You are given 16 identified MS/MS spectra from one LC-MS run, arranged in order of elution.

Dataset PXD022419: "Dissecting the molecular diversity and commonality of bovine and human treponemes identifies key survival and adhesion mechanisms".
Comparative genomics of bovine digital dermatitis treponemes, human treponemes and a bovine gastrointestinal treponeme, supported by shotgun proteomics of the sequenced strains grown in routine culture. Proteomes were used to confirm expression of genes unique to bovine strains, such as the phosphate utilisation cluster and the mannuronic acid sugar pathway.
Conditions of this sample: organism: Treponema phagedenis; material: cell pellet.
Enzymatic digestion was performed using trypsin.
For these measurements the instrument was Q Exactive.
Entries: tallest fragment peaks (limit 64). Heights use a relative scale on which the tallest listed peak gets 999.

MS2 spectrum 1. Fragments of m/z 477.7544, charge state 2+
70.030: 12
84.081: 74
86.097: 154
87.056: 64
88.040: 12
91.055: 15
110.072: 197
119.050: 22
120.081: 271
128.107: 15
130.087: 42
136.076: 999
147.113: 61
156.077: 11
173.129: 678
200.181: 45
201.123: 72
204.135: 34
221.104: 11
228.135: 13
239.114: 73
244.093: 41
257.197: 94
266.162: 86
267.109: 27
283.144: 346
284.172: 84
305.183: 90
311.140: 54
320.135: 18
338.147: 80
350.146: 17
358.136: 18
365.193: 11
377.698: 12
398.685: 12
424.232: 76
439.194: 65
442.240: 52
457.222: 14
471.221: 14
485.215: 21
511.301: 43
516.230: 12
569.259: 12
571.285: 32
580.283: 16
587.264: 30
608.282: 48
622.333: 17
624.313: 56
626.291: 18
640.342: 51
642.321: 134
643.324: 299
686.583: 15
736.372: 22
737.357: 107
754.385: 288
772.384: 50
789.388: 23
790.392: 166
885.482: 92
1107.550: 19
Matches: {"SLNENLHK": "99%"}
Modifications: none; Formula: C40H67N13O14; Neutral mass: 953.494 Da
Peaks accounted for: imm. K-NH3 84.081, imm. L/I 86.097, imm. N 87.056, imm. H 110.072, y1-NH3 130.087, y1 147.113, a2 173.129, b2 201.123, y2-H2O 266.162, y2 284.172, internal-NEN 358.136, internal-NLH 365.193, y6²⁺ 377.698, internal-LNEN 471.221, y4 511.301, y5-H2O 622.333, y5 640.342, y6-H2O 736.372, y6-NH3 737.357, y6 754.385, b7-H2O 790.392
Looks chimeric with: YFAEHTGK (2+), giving y2 204.135, y3 305.183, b2 311.140, y4 442.240, y5 571.285, y6 642.321, y7 789.388

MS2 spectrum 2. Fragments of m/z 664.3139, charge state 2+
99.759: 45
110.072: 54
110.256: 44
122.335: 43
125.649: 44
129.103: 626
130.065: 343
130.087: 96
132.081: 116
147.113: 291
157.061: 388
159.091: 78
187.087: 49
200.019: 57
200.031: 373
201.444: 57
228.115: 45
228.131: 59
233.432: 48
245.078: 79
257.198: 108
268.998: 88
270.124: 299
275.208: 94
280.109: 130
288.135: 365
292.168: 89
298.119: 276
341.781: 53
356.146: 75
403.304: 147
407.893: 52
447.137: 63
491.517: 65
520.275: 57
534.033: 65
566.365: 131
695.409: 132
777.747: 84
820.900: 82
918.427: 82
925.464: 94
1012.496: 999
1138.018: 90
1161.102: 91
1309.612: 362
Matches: {"EWSDDEYKKK": "99%"}
Modifications: none; Formula: C59H86N14O21; Neutral mass: 1326.613 Da
Peaks accounted for: y1-H2O 129.103, y1-NH3 130.087, y1 147.113, imm. W 159.091, y2-H2O 257.198, y2 275.208, a2 288.135, b2-H2O 298.119, y3 403.304, internal-SDDE 447.137, y4 566.365, y5 695.409, y7 925.464, y8 1012.496

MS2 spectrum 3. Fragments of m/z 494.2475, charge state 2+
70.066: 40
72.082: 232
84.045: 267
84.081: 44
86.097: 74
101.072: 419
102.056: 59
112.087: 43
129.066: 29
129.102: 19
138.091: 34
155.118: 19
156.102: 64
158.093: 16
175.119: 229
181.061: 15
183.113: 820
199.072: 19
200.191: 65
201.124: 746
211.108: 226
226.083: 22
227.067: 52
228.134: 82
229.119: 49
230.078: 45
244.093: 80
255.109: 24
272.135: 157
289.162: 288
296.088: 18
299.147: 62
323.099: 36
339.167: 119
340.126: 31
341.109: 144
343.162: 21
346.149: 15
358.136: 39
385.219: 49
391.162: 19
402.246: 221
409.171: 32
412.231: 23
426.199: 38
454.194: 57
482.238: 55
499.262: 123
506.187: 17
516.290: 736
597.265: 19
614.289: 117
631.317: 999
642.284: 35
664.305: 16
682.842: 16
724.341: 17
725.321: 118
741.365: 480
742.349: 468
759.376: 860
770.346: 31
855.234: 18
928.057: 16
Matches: {"EVQDNLNR": "99%"}
Modifications: none; Formula: C39H66N14O16; Neutral mass: 986.480 Da
Peaks accounted for: imm. V 72.082, imm. E-H2O 84.045, imm. L/I 86.097, imm. Q 101.072, a1 102.056, imm. R-NH3 112.087, y1-NH3 158.093, y1 175.119, a2 201.124, b2-H2O 211.108, internal-VQ 228.134, b2 229.119, internal-DN 230.078, internal-QD 244.093, y2-NH3 272.135, y2 289.162, b3-H2O 339.167, internal-VQD 343.162, internal-QDN 358.136, y3-NH3 385.219, y3 402.246, b4-H2O 454.194, y4-NH3 499.262, y4 516.290, y5-NH3 614.289, y5 631.317, y6-H2O 741.365, y6-NH3 742.349, y6 759.376

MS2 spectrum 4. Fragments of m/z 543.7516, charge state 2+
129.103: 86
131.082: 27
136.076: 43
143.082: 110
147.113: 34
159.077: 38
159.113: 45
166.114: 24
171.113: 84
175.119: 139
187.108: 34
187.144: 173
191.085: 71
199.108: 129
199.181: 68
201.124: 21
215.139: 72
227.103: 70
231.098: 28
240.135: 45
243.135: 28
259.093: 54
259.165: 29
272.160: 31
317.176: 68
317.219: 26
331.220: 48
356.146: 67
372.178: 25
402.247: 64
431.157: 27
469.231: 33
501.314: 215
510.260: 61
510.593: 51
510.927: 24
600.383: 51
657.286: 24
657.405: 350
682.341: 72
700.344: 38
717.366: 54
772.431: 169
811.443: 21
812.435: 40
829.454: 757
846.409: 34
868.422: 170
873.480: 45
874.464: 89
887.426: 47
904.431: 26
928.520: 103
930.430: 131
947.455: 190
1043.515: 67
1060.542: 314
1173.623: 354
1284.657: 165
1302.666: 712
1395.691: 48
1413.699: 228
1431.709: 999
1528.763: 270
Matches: {"SMWDEYKK": "90%"}
Modifications: none; Formula: C49H71N11O15S; Neutral mass: 1085.489 Da
Peaks accounted for: y1-H2O 129.103, imm. Y 136.076, y1 147.113, a2 191.085, y5 682.341, y6 868.422
Looks chimeric with: TPEEIITEEQERR (3+), giving y1 175.119, b2 199.108, y2 331.220, y5 717.366, y6 846.409, y7 947.455, y8 1060.542, y9 1173.623, y10 1302.666, y11 1431.709, y12 1528.763

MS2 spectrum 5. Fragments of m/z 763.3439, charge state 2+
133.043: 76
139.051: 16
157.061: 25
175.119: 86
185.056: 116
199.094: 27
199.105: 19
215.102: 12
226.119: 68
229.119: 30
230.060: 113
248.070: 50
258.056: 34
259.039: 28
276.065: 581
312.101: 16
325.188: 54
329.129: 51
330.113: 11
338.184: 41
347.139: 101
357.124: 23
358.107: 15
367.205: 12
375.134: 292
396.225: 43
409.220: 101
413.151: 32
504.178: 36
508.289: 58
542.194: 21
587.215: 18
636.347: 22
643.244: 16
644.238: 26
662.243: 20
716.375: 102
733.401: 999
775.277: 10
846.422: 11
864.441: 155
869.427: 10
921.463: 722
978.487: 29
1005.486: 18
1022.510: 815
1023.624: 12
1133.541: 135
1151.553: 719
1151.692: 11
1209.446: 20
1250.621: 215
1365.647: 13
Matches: {"C(cam)DVETGMPQVAYR": "99%"}
Modifications: carbamidomethylation on C1; Formula: C63H100N18O22S2; Neutral mass: 1524.673 Da
Peaks accounted for: a1 133.043, y1 175.119, internal-DV 215.102, internal-PQ 226.119, internal-VE 229.119, a2 248.070, b2-H2O 258.056, b2 276.065, internal-PQV 325.188, y2 338.184, a3 347.139, b3-H2O 357.124, y6²⁺ 367.205, b3 375.134, internal-PQVA 396.225, y3 409.220, b4 504.178, y4 508.289, b5-H2O 587.215, y5 636.347, b6-H2O 644.238, b6 662.243, y6-NH3 716.375, y6 733.401, b7-H2O 775.277, y7 864.441, y8 921.463, y9-NH3 1005.486, y9 1022.510, y10-H2O 1133.541, y10 1151.553, y11 1250.621, y12 1365.647

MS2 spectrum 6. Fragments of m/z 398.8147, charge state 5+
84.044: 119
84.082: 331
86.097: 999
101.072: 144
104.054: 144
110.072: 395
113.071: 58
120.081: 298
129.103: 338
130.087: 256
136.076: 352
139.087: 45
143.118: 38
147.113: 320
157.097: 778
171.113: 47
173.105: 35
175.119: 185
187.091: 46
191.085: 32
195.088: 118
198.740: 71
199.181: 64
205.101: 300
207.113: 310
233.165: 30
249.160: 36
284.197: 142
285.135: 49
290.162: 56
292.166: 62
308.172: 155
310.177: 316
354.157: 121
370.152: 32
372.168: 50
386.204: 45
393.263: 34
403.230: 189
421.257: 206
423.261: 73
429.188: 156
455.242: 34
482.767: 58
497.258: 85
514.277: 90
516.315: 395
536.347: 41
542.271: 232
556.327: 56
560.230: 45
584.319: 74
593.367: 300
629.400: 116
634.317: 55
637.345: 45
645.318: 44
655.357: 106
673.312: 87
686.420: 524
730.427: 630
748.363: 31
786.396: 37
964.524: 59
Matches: {"VGAGDKIPMIFLNHGQHR": "90%"}
Modifications: none; Formula: C88H140N28O23S; Neutral mass: 1989.037 Da
Peaks accounted for: imm. Q-NH3 84.044, imm. K-NH3 84.082, imm. L/I 86.097, imm. Q 101.072, imm. M 104.054, imm. H 110.072, imm. F 120.081, a2 129.103, b2-H2O 139.087, b2 157.097, y1 175.119, b10-H2O²⁺ 482.767, y4 497.258, y5 634.317, y6 748.363, b10-H2O 964.524
Looks chimeric with: TMSFHGLIYK (3+), giving y1 147.113, y2 310.177, y3 423.261, y4 536.347, y5 593.367, y6 730.427

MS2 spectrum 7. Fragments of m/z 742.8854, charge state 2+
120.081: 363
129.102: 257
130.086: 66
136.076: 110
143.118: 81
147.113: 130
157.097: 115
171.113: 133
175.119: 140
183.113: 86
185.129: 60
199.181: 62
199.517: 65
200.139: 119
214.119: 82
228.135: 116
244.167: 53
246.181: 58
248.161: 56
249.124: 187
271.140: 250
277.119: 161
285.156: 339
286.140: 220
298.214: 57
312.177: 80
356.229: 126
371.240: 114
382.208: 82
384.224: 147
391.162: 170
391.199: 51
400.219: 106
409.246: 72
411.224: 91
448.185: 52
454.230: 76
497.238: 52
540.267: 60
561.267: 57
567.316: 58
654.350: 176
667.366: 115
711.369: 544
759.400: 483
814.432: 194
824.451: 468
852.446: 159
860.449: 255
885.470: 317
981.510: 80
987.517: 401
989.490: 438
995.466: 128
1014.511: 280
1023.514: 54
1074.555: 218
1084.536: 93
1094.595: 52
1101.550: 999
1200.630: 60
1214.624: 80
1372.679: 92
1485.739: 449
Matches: {"GVNLSEAFNQIHR": "99%"}
Modifications: none; Formula: C64H101N21O20; Neutral mass: 1483.756 Da
Peaks accounted for: imm. F 120.081, a2 129.102, b2 157.097, y1 175.119, b3 271.140, y2 312.177, a4 356.229, b4 384.224, b5-NH3 454.230, y5 667.366, y6 814.432, y7 885.470, y8 1014.511, y9 1101.550, y10 1214.624
Looks chimeric with: IGNVNYLGSGTYVK (2+), giving y1 147.113, b2 171.113, y2 246.181, b3 285.156, y3 409.246, y5 567.316, y6 654.350, y7 711.369, y8 824.451, y9 987.517, y11 1200.630

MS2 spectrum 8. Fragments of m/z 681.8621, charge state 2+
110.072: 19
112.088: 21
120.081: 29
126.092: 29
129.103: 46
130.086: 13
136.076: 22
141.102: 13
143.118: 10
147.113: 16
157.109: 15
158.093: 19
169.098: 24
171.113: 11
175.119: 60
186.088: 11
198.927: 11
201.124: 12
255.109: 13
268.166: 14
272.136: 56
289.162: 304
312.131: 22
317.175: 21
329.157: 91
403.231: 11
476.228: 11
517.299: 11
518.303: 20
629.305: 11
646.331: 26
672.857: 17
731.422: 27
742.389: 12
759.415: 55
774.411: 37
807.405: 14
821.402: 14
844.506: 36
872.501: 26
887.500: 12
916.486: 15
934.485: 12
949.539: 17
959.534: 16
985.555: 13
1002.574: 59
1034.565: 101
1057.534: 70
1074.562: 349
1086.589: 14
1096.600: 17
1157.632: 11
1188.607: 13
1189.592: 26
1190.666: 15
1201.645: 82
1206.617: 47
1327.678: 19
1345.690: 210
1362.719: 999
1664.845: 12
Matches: {"RGDFIGLISDNR": "99%"}
Modifications: none; Formula: C58H95N19O19; Neutral mass: 1361.710 Da
Peaks accounted for: imm. R-NH3 112.088, imm. F 120.081, internal-IG-CO 143.118, y1-H2O 157.109, y1-NH3 158.093, internal-IG 171.113, y1 175.119, internal-IS 201.124, y2-NH3 272.136, y2 289.162, b3-NH3 312.131, b3 329.157, b4 476.228, b6-NH3 629.305, b6 646.331, precursor-H2O²⁺ 672.857, a7 731.422, b7-NH3 742.389, b7 759.415, y7 774.411, a8 844.506, b8 872.501, y8 887.500, b9 959.534, y9 1034.565, b10-NH3 1057.534, b10 1074.562, b11 1188.607, y11-NH3 1189.592, y11 1206.617, precursor 1362.719
Looks chimeric with: MKGDETLWVPGTDHAGIATQNVVER (4+), giving y3 403.231, y8 916.486, y10 1086.589, y11 1157.632, y16 1664.845

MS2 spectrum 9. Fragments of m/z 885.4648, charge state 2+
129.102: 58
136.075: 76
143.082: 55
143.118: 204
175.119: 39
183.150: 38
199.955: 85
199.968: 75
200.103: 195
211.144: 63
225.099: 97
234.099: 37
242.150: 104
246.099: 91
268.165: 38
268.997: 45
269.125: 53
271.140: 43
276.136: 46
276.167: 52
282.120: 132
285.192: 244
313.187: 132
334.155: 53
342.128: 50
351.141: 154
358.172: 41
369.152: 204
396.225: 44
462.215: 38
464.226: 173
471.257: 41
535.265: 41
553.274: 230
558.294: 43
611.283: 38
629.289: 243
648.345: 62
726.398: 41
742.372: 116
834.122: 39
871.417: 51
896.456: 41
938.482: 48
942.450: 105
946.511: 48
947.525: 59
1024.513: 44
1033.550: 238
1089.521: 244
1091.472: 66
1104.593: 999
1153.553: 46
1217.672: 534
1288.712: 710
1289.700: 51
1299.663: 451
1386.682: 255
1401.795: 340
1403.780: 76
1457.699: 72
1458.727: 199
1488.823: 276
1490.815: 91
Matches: {"AAGIASPLFAEIHESEK": "90%"}
Modifications: none; Formula: C79H124N20O26; Neutral mass: 1768.915 Da
Peaks accounted for: y1-H2O 129.102, b2 143.082, b3 200.103, internal-AGI 242.150, a4 285.192, b4 313.187, b6 471.257, internal-PLFAE 558.294, y5-H2O 611.283, y5 629.289, y6 742.372, y7 871.417, y8 942.450, y9 1089.521, y11 1299.663, y12 1386.682

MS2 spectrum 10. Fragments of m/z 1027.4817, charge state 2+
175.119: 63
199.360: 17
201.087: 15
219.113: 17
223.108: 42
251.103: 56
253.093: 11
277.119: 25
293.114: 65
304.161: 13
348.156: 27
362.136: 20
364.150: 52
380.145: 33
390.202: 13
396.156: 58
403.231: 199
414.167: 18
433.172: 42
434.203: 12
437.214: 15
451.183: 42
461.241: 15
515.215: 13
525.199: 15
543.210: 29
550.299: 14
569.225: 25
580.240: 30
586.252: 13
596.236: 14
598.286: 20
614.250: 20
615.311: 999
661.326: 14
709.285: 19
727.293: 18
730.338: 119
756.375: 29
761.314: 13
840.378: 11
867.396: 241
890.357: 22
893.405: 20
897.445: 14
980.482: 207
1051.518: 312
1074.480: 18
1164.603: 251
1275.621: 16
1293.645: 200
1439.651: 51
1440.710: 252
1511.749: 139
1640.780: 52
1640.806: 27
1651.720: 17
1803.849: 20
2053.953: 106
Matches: {"YSYEAFELALHDPDVER": "99%"}
Modifications: none; Formula: C93H132N22O31; Neutral mass: 2052.949 Da
Peaks accounted for: y1 175.119, internal-EA 201.087, internal-AF 219.113, a2 223.108, b2 251.103, internal-HD 253.093, internal-FE 277.119, internal-YE 293.114, y2 304.161, internal-EAF 348.156, internal-SYE-H2O 362.136, internal-YEA 364.150, internal-SYE 380.145, internal-FEL 390.202, b3-H2O 396.156, y3 403.231, b3 414.167, internal-ALHD 437.214, internal-SYEA 451.183, internal-AFEL 461.241, a4 515.215, b4-H2O 525.199, b4 543.210, a5 586.252, b5-H2O 596.236, y5-NH3 598.286, b5 614.250, y5 615.311, y6 730.338, y13²⁺ 756.375, b6 761.314, y7 867.396, b7 890.357, y8 980.482, y9 1051.518, b9 1074.480, y10 1164.603, y11 1293.645, b12 1439.651, y12 1440.710, y13 1511.749, y14 1640.780, b14 1651.720, y15 1803.849, precursor 2053.953

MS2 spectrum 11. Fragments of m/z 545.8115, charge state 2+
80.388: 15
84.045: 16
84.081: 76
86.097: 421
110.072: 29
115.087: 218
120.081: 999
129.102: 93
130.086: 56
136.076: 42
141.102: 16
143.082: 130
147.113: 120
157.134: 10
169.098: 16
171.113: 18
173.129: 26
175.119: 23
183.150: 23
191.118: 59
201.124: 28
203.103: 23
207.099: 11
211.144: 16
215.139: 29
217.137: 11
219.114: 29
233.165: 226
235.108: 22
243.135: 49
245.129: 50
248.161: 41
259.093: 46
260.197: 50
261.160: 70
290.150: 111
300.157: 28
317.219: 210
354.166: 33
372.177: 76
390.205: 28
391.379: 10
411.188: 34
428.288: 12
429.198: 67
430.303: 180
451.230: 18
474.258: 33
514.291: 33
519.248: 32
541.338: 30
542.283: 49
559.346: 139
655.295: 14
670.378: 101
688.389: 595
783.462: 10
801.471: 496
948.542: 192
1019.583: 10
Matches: {"AAFLEEIGLK": "99%"}
Modifications: none; Formula: C51H83N11O15; Neutral mass: 1089.608 Da
Peaks accounted for: imm. E-H2O 84.045, imm. K-NH3 84.081, imm. L/I 86.097, a2 115.087, imm. F 120.081, y1-H2O 129.102, y1-NH3 130.086, b2 143.082, y1 147.113, internal-IG 171.113, internal-AF-CO 191.118, internal-LE-CO 215.139, internal-AF 219.114, internal-FL-CO 233.165, internal-LE 243.135, internal-EE 259.093, y2 260.197, internal-FL 261.160, b3 290.150, internal-EIG 300.157, y3 317.219, internal-LEE-H2O 354.166, internal-LEE 372.177, internal-FLE 390.205, internal-EEIG 429.198, y4 430.303, internal-FLEE 519.248, y5-H2O 541.338, y5 559.346, y6-H2O 670.378, y6 688.389, y7-H2O 783.462, y7 801.471, y8 948.542, y9 1019.583

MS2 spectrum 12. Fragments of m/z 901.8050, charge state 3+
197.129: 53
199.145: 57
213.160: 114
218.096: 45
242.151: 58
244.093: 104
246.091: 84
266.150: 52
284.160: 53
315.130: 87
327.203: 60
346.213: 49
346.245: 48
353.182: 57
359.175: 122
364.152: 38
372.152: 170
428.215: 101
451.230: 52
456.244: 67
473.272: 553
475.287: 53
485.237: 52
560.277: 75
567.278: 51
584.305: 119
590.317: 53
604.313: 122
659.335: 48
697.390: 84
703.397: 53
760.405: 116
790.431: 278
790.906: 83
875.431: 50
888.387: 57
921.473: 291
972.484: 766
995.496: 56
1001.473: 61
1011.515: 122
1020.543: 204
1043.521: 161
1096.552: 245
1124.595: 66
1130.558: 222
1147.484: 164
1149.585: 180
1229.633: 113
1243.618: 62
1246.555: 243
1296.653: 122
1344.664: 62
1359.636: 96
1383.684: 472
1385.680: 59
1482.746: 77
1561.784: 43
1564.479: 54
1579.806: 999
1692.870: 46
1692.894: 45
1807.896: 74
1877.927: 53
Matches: {"IVNEQIQADLPVSFEVMSLDEAKK": "99%"}
Modifications: none; Formula: C119H195N29O40S; Neutral mass: 2702.393 Da
Peaks accounted for: internal-PV 197.129, b2 213.160, internal-QI 242.151, internal-NE 244.093, internal-PVS-H2O 266.150, internal-PVS 284.160, internal-QAD 315.130, b3 327.203, y3 346.245, internal-SFE 364.152, internal-NEQ 372.152, internal-IQAD 428.215, b4 456.244, y4 475.287, internal-NEQI 485.237, b5-NH3 567.278, b5 584.305, y5 590.317, b6 697.390, y6 703.397, y7 790.431, y8 921.473, y18-NH3²⁺ 995.496, b9 1011.515, y9 1020.543, b10 1124.595, y10 1149.585, y11 1296.653, y12 1383.684, y13 1482.746, y14-H2O 1561.784, y14 1579.806, y15 1692.894
Looks chimeric with: VVFITFPTETGTIYSK (2+), giving b2 199.145, b3 346.213, y10 1096.552, y11 1243.618, y12 1344.664

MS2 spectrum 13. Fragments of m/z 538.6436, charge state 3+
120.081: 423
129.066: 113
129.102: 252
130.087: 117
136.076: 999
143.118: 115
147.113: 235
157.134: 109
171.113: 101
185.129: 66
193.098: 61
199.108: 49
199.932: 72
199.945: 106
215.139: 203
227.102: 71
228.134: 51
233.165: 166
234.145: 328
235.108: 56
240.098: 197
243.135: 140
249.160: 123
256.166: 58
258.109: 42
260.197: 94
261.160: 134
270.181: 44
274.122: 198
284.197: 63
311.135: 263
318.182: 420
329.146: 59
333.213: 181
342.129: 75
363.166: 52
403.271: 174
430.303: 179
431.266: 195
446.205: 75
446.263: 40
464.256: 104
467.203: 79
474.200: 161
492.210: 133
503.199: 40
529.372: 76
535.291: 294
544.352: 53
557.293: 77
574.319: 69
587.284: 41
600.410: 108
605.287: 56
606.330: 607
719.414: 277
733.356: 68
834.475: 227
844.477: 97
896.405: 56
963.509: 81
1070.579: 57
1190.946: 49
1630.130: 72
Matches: {"IFGILPEDEAVGLIK": "99%"}
Modifications: none; Formula: C76H124N16O22; Neutral mass: 1612.909 Da
Peaks accounted for: imm. F 120.081, y1-H2O 129.102, y1-NH3 130.087, y1 147.113, internal-AVG 228.134, a2 233.165, y2 260.197, b2 261.160, internal-VGL 270.181, internal-GIL 284.197, b3 318.182, internal-PED 342.129, a4 403.271, y4 430.303, b4 431.266, y5 529.372, b5 544.352, y6 600.410, y8 844.477, y10 1070.579
Looks chimeric with: EQAYIAGYLAAMVSK (3+), giving y2 234.145, b2 258.109, b3 329.146, y3 333.213, y4 464.256, b4 492.210, y5 535.291, y6 606.330, y7 719.414, b7 733.356

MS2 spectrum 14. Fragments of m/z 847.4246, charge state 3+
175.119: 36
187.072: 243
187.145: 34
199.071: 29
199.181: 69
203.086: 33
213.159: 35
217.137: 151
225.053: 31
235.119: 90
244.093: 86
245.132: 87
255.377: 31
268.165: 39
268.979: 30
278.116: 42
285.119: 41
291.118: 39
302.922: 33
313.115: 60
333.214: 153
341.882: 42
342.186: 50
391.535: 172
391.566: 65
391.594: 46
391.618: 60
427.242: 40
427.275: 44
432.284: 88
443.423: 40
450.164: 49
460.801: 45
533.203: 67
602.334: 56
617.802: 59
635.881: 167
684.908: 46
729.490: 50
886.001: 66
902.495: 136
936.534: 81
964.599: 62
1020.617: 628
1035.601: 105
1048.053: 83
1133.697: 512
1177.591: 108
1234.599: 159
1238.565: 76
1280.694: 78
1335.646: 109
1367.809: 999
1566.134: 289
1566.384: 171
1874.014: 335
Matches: {"GEGSDGYAGMFTPHIGFSALLVSVK": "90%"}
Modifications: none; Formula: C115H174N28O35S; Neutral mass: 2539.252 Da
Peaks accounted for: b2 187.072, internal-LV 213.159, internal-PH 235.119, b3 244.093, b4-H2O 313.115, y3 333.214, y4 432.284, y12²⁺ 635.881, y7 729.490, y17²⁺ 902.495, y10 1020.617, y20²⁺ 1048.053, y11 1133.697, y23²⁺ 1177.591, y13 1367.809

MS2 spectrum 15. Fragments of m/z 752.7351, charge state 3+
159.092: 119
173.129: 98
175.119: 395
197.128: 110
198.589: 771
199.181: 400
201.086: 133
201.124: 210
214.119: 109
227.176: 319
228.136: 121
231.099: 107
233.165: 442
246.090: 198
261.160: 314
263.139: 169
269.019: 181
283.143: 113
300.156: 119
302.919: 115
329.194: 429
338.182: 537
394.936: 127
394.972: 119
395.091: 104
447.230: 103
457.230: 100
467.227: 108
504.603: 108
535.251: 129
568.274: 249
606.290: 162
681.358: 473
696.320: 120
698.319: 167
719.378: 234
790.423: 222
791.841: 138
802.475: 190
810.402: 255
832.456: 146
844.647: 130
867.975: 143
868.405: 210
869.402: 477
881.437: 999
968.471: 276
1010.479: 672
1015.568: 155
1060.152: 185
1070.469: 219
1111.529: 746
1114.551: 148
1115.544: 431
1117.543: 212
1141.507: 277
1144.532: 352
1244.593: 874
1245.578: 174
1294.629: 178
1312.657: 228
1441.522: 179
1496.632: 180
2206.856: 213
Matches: {"ILAGSYNLLSLTEAELTEYR": "99%"}
Modifications: none; Formula: C101H162N24O34; Neutral mass: 2255.183 Da
Peaks accounted for: y1 175.119, a2 199.181, b2 227.176, y2 338.182, y3 467.227, y4 568.274, y5 681.358, b7 719.378, y6 810.402, b8 832.456, y7 881.437, y8 1010.479, y9 1111.529, y11-NH3 1294.629

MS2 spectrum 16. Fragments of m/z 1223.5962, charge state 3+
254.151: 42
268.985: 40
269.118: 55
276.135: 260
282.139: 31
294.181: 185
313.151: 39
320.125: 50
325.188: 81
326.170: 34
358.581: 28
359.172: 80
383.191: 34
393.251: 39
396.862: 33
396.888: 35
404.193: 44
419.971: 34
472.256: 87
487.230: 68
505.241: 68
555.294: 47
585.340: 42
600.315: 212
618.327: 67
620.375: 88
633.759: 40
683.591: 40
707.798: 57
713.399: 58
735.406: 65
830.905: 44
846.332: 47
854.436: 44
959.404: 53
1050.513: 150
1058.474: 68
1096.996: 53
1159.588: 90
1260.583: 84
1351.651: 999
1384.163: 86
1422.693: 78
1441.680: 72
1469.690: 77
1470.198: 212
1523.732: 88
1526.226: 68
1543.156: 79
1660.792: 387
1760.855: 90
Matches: {"GAFQTLLGDFVSTEDGTGIVHTAPGFGEEDNLVFK": "90%"}
Modifications: none; Formula: C165H246N40O55; Neutral mass: 3667.767 Da
Peaks accounted for: b3 276.135, y2 294.181, internal-GDF 320.125, internal-PGFG 359.172, y3 393.251, b4 404.193, b5-H2O 487.230, b5 505.241, b6-H2O 600.315, b6 618.327, y5 620.375, b7-H2O 713.399, y6 735.406, y15²⁺ 830.905, b10 1050.513, b23²⁺ 1159.588, y24²⁺ 1260.583, y12 1351.651, y13 1422.693, y28²⁺ 1469.690, y28²⁺ iso1 1470.198, y14 1523.732, y29²⁺ 1526.226, y15 1660.792